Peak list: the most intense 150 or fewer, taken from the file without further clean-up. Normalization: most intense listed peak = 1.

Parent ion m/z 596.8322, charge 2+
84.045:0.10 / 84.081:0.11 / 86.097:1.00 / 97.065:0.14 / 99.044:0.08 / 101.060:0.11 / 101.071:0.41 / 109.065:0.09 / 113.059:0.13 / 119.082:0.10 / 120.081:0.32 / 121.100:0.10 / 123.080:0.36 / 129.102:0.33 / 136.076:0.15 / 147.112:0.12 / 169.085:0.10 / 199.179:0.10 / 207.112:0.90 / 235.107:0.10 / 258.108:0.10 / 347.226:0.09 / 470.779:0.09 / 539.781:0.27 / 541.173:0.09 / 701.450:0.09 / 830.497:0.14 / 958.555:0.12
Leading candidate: SFQELQLSIK [high, 99%]
Mods: none; Theoretical neutral mass: 1191.6499 Da; Precursor error: -0.1 ppm; Matched intensity: 69%; Bonds covered: 5 of 9; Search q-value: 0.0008; Source protein: Uncharacterized protein (CHLRE_09g388050v5, A0A2K3DDP5); Neutral mass: 1191.650 Da
Ions assigned: 84.045: Imm-E-H2O; 84.081: Imm-K-NH3; 86.097: Imm-L/I; 101.071: Imm-Q; 120.081: Imm-F; 129.102: y1-H2O; 147.112: y1; 207.112: a2; 235.107: b2; 258.108: int QE; 347.226: y3; 470.779: y8-H2O²⁺; 701.450: y6; 830.497: y7; 958.555: y8

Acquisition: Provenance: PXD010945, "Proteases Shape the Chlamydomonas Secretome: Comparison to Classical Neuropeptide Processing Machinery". Biological source: Chlamydomonas reinhardtii. Sample details: material: soluble secretome of mating gametes; extract: SDS-PAGE gel slice, tryptic digest. Protein digestion was performed with trypsin. Analysis was carried out on Orbitrap Fusion.